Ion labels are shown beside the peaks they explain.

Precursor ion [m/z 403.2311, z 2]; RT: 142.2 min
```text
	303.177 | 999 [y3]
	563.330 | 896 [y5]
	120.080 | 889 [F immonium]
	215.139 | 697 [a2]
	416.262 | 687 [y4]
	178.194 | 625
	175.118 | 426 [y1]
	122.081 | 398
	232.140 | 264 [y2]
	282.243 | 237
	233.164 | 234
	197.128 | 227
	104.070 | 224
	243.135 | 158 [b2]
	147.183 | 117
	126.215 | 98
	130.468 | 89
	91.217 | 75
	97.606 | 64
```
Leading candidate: ELFLAGR
Confidence: 99%
Modified residues: none
Elemental formula: C37H60N10O10
Calculated monoisotopic mass: 804.4494 Da
Species: Homo sapiens
Neutral mass: 804.448 Da
Order not shown by the fragments: E1-L2

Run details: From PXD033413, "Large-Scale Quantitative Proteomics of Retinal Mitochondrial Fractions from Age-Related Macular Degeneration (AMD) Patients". Sample species: Homo sapiens. The sample: material: retinal pigment epithelium, organelle-enriched fraction; clinical group: no AMD (Minnesota Grading System stage 1). Cleavage enzyme: trypsin. Which instrument? Orbitrap Fusion Lumos.